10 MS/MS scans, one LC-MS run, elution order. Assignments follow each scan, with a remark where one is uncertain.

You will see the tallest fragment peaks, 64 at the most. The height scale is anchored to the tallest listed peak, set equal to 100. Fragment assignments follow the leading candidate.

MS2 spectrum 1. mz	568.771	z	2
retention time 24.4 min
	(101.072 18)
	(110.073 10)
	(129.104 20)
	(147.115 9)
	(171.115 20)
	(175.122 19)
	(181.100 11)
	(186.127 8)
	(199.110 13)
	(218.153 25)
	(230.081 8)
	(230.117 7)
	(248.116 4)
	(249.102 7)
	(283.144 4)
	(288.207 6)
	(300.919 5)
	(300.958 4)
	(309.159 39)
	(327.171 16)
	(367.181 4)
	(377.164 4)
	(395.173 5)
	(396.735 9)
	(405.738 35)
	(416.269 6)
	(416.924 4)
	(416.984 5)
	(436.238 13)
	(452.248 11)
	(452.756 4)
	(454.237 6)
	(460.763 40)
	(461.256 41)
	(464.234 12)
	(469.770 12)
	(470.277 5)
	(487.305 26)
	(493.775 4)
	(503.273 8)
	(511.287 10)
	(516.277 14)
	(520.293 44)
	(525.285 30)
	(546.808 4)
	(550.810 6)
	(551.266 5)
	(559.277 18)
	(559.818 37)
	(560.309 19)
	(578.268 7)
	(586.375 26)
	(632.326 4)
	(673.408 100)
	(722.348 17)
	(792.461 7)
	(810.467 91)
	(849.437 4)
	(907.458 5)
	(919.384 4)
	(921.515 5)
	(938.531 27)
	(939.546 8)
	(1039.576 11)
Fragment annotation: 147.115 y1 +K, 218.153 y2 +A, 559.277 y5 +PED, 722.348 y6 +Y, 907.458 y8 +GK, 454.237 y8^2+, 230.081 b2 +ND, 578.268 b5 +GKY, 919.384 b8 +PED, 129.104 y1-18
Call: NDGKYPEDAK 55%

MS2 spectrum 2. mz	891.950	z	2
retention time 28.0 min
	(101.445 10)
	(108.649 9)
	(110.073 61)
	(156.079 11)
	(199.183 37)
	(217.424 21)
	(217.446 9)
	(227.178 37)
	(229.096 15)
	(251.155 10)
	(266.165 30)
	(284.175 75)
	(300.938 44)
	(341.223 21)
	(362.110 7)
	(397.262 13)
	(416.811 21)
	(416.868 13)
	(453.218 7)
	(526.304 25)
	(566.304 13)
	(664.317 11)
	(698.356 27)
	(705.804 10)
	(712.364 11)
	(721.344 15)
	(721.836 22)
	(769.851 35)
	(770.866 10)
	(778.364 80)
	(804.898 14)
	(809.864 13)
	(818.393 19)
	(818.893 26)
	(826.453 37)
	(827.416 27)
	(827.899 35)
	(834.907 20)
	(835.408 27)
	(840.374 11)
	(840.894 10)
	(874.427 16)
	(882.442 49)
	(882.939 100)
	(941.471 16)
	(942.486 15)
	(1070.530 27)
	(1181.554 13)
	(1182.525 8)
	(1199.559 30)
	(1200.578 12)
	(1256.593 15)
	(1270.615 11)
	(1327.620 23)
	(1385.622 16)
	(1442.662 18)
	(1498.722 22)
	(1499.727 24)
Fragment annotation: 284.175 y2 +HK, 397.262 y3 +I, 526.304 y4 +E, 698.356 y6 +GD, 826.453 y7 +K, 941.471 y8 +D, 1070.530 y9 +E, 1199.559 y10 +E, 1270.615 y11 +A, 1327.620 y12 +G, 664.317 y12^2+, 721.344 y13^2+ +N, 778.364 y14^2+ +N, 834.907 y15^2+ +L, 227.178 b2 +LL, 341.223 b3 +N, 712.364 b7, 1256.593 b12, 1385.622 b13 +E, 1498.722 b14 +I, 818.393 b15^2+ +H, 266.165 y2-18, 1181.554 y10-18, 769.851 y14-17^2+, 566.304 b6-17, 199.183 a2, 882.442 parent-18^2+, 882.939 parent-17^2+, 229.096 internal NN, 251.155 internal IH, 110.073 Imm-H, 818.893 b15^2+ isotope, 835.408 y15^2+ isotope, 1499.727 b14 isotope
Call: LLNNGAEEDKGDEIHK at M+1 99%
Bonds covered: 14 of 15; Organism: Leuconostoc gasicomitatum

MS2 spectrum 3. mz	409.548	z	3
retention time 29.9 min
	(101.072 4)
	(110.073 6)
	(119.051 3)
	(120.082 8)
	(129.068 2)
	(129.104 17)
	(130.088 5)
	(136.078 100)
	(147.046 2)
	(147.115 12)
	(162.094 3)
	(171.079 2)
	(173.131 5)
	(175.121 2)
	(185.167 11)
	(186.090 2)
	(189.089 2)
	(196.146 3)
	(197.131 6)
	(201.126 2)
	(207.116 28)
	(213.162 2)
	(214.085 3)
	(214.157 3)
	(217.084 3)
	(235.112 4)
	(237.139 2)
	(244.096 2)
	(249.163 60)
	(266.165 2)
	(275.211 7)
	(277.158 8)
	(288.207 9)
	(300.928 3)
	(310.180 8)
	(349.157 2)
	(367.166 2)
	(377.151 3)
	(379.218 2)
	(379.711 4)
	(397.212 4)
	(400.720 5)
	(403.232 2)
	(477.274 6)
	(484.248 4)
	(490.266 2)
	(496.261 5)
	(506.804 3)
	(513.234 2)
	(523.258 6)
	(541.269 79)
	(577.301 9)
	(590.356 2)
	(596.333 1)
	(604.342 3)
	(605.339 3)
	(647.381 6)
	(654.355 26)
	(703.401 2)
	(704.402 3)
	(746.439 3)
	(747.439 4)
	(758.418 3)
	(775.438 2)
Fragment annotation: 147.115 y1 +K, 275.211 y2 +K, 477.274 y4 +SD, 590.356 y5 +L, 647.381 y6 +G, 775.438 y7 +Q, 496.261 y9^2+ +TD, 235.112 b2 +SF, 129.104 y1-18, 130.088 y1-17, 758.418 y7-17, 379.218 y7-18^2+, 379.711 y7-17^2+, 207.116 a2, 101.072 Imm-Q, 120.082 Imm-F
Call: SFTDQGLSDKK at M+1 95%
Bonds covered: 7 of 10

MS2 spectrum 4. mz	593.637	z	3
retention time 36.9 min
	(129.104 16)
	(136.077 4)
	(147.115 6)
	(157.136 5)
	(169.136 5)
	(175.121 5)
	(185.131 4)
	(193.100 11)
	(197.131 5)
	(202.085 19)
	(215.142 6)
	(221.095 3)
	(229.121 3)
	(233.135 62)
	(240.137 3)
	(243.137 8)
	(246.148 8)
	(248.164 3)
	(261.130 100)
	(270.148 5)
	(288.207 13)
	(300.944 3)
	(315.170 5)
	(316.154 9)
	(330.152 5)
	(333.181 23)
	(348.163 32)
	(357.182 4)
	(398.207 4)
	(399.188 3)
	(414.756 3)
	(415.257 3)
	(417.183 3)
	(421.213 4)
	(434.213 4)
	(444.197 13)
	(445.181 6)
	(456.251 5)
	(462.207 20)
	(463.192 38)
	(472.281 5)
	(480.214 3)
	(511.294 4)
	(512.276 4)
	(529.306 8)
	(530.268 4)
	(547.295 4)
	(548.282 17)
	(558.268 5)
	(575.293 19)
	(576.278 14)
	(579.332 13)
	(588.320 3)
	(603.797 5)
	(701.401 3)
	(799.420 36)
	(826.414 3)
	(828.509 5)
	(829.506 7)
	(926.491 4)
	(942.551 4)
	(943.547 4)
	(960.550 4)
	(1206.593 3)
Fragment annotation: 175.121 y1 +R, 288.207 y2 +I, 1206.593 y10, 603.797 y10^2+, 185.131 b2 +LA, 315.170 y5-17^2+, 558.268 b10-18^2+, 157.136 a2
Call: LAMEKPDSFNDKDIR 35%

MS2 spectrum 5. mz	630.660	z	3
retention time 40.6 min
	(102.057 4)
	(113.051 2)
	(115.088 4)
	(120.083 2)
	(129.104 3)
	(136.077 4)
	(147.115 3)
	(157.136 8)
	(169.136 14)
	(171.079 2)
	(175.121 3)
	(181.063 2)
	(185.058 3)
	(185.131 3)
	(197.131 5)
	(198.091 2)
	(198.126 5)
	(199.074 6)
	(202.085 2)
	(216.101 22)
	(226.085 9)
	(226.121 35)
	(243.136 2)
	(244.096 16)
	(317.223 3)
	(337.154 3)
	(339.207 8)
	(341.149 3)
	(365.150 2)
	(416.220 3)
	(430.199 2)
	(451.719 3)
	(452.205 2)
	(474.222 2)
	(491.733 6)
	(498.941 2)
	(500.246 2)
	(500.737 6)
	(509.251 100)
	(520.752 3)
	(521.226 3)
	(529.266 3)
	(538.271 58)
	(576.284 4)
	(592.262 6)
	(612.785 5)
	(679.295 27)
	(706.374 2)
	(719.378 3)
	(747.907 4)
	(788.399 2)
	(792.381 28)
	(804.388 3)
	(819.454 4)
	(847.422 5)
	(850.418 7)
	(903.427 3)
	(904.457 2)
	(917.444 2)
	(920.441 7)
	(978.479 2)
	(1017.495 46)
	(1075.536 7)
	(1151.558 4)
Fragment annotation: 147.115 y1 +K, 317.223 y3 +GL, 788.399 y8, 917.444 y9 +E, 1151.558 y11 +PH, 576.284 y11^2+, 847.422 y16^2+, 197.131 b2 +PV, 129.104 y1-18, 529.266 y5-17, 169.136 a2, 102.057 Imm-E
Call: PVSNLDLPHEAGNNDGLK 80%

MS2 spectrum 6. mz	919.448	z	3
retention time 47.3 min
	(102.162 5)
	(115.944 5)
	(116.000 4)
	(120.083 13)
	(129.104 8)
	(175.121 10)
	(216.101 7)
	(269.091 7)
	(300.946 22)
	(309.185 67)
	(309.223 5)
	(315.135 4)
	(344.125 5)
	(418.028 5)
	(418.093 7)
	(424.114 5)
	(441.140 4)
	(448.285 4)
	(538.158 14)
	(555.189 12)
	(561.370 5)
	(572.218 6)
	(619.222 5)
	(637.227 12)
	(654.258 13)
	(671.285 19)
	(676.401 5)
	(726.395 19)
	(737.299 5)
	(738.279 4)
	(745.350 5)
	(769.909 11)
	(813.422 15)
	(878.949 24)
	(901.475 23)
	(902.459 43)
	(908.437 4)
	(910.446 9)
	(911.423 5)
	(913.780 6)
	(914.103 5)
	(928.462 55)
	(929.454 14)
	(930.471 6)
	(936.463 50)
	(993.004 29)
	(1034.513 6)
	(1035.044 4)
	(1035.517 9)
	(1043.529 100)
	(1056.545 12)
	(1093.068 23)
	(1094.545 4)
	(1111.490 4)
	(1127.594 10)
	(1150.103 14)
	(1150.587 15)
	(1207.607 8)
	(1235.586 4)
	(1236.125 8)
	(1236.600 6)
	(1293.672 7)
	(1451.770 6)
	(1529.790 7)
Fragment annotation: 175.121 y1 +R, 928.462 y8, 1127.594 y10 +AK, 1451.770 y13 +PNI, 726.395 y13^2+, 769.909 y14^2+ +S, 813.422 y15^2+ +S, 878.949 y16^2+ +M, 936.463 y17^2+ +D, 993.004 y18^2+ +I, 1043.529 y19^2+ +T, 1093.068 y20^2+ +V, 344.125 b4, 572.218 b6 +NN, 671.285 b7 +V, 910.446 y8-18, 1034.513 y19-18^2+, 269.091 b3-18, 441.140 b5-17, 555.189 b6-17, 654.258 b7-17, 913.780 parent-17^3+
Call: DGNGNNVTIDMSSPNIAKPMSMGHLR 99%
Bonds covered: 12 of 25

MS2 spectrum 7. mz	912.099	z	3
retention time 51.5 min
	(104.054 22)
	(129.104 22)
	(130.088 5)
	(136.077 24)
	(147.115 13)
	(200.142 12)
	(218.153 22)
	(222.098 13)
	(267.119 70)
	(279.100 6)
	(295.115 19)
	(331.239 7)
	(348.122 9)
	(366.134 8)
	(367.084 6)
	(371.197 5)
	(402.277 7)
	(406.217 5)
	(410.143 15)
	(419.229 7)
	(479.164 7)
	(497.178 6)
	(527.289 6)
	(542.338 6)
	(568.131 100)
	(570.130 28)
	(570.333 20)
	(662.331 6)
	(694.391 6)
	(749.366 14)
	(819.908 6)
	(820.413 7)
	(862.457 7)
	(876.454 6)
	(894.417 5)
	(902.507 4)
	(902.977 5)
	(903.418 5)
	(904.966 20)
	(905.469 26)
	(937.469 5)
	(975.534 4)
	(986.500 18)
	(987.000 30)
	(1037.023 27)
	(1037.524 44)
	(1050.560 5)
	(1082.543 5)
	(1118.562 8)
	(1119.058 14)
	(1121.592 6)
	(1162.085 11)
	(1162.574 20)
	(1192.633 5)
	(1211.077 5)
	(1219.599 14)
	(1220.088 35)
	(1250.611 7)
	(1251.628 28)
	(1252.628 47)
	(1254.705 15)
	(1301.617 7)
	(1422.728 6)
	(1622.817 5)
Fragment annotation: 147.115 y1 +K, 218.153 y2 +A, 331.239 y3 +I, 402.277 y4 +A, 694.391 y6 +YE, 819.908 y14^2+, 876.454 y15^2+ +L, 904.966 y16^2+ +G, 986.500 y17^2+ +Y, 1037.023 y18^2+ +T, 1118.562 y19^2+ +Y, 295.115 b2 +MY, 410.143 b3 +D, 497.178 b4 +S, 129.104 y1-18, 130.088 y1-17, 200.142 y2-18, 905.469 y8-17, 1211.077 y21-17^2+, 479.164 b4-18, 267.119 a2, 348.122 internal YDS-18, 366.134 internal YDS, 104.054 Imm-M, 136.077 Imm-Y, 820.413 y14^2+ isotope, 987.000 y17^2+ isotope, 1037.524 y18^2+ isotope, 1119.058 y19^2+ isotope
Call: MYDSYTYGLNSETERLDYEAIAK at M+2 99%
Bonds covered: 13 of 22; Organism: Leuconostoc gasicomitatum

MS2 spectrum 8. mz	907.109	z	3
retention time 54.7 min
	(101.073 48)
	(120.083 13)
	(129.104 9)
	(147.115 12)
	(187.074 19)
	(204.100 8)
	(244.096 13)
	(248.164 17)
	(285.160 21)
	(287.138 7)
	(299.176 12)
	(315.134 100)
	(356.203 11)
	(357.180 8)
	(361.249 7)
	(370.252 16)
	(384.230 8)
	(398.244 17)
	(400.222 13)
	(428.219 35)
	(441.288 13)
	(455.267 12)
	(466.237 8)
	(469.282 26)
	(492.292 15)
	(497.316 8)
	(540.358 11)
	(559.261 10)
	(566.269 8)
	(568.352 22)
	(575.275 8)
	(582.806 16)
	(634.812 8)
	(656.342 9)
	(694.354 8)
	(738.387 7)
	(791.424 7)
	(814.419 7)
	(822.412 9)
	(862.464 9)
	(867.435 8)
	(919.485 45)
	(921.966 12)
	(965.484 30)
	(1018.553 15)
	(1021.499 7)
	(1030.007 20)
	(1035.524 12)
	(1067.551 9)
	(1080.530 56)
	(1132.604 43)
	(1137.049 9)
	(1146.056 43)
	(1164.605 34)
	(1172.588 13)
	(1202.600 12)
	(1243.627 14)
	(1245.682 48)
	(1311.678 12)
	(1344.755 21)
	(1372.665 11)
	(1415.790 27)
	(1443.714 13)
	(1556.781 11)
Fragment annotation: 147.115 y1 +K, 248.164 y2 +T, 361.249 y3 +L, 492.292 y4 +M, 694.354 y6 +SD, 822.412 y7 +Q, 1035.524 y9 +NV, 1172.588 y10 +H, 1243.627 y11 +A, 1372.665 y12 +E, 1443.714 y13 +A, 1556.781 y14 +L, 814.419 y15^2+ +A, 921.966 y17^2+ +SQ, 965.484 y18^2+ +S, 1030.007 y19^2+ +E, 1080.530 y20^2+ +T, 1146.056 y21^2+ +M, 1202.600 y22^2+ +L, 187.074 b2 +AD, 315.134 b3 +Q, 428.219 b4 +L, 559.261 b5 +M, 129.104 y1-18, 1021.499 y19-17^2+, 1137.049 y21-18^2+, 287.138 a3, 400.222 a4, 244.096 internal DQ, 357.180 internal DQL, 384.230 internal QALA, 101.073 Imm-Q
Call: ADQLMTESSQALAEAHNVQSDMLTK at M+1 99%
Bonds covered: 20 of 24; Organism: Leuconostoc gasicomitatum

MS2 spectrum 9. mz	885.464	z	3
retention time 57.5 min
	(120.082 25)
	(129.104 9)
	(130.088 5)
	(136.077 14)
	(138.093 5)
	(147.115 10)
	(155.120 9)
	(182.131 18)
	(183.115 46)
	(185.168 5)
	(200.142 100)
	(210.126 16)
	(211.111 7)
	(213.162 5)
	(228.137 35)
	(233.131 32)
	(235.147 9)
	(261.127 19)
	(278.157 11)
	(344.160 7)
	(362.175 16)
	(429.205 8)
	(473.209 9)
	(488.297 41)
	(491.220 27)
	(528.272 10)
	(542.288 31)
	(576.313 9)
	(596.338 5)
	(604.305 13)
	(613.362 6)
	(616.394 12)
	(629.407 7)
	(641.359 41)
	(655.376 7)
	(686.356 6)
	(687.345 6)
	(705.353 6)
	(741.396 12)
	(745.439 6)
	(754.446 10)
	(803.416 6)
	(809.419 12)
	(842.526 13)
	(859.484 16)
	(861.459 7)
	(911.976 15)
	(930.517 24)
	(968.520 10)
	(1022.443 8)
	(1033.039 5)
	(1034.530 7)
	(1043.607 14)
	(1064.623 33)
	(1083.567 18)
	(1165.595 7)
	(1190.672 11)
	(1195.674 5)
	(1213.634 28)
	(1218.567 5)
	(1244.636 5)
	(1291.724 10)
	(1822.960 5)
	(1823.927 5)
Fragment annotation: 147.115 y1 +K, 278.157 y2 +M, 488.297 y4 +PI, 616.394 y5 +K, 745.439 y6 +E, 859.484 y7 +N, 930.517 y8 +A, 1043.607 y9 +L, 1190.672 y10 +F, 1291.724 y11 +T, 861.459 y15^2+, 1822.960 y16 +T, 911.976 y16^2+, 968.520 y17^2+ +I, 1033.039 y18^2+ +E, 1083.567 y19^2+ +T, 1213.634 y21^2+ +PY, 228.137 b2 +QV, 129.104 y1-18, 130.088 y1-17, 261.127 y2-17, 809.419 y14-17^2+, 210.126 b2-18, 211.111 b2-17, 200.142 a2, 362.175 internal PYT, 491.220 internal PYTE, 604.305 internal PYTEI, 705.353 internal PYTEIT, 120.082 Imm-F, 136.077 Imm-Y
Call: QVPYTEITSDDLTFLANEKPIMK at M+1 99%
Bonds covered: 16 of 22

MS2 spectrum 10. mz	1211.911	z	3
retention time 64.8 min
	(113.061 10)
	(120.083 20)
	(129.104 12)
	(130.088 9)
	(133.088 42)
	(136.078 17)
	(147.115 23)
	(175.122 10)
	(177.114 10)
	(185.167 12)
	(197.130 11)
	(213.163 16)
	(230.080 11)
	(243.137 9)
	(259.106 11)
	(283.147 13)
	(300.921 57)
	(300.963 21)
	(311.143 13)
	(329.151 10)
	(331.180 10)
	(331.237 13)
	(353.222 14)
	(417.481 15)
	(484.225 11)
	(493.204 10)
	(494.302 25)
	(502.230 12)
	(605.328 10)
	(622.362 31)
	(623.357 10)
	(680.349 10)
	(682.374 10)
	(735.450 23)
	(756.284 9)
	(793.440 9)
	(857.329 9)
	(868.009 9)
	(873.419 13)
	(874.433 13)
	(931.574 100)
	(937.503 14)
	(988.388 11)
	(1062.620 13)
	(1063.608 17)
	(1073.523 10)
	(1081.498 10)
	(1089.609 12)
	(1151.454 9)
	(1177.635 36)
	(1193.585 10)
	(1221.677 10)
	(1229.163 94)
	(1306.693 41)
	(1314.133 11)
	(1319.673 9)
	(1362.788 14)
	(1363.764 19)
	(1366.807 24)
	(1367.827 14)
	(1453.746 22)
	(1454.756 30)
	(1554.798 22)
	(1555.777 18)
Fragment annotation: 147.115 y1 +K, 331.237 y3 +AI, 494.302 y4 +Y, 622.362 y5 +Q, 735.450 y6 +I, 931.574 y8 +PV, 1062.620 y9 +M, 1177.635 y10 +D, 1306.693 y11 +E, 1453.746 y12 +F, 1554.798 y13 +T, 311.143 b2 +YF, 756.284 b6, 857.329 b7 +T, 988.388 b8 +M, 1151.454 b9 +Y, 129.104 y1-18, 130.088 y1-17, 605.328 y5-17, 1314.133 y24-17^2+, 283.147 a2, 185.167 internal VI-28, 197.130 internal PV, 213.163 internal VI, 230.080 internal ND, 259.106 internal GNS, 329.151 internal NDV, 120.083 Imm-F, 136.078 Imm-Y, 1454.756 y12 isotope
Call: YFNDTDTMYNDVVVGNSAATFEDMPVIQYAIK at M+2 90%
Bonds covered: 16 of 31

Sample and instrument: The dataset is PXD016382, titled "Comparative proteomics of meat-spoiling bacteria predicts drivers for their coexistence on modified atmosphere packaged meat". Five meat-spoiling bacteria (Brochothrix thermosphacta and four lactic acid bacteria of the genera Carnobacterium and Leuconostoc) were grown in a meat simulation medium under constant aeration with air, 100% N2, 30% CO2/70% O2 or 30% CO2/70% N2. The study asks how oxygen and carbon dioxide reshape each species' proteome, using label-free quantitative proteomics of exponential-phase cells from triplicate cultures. Sample conditions: material: bacterial cells; medium: meat simulation medium; time: exponential growth phase. Proteolytic enzyme: trypsin. The measurements used Q Exactive HF-X as the mass spectrometer and HCD for fragmentation.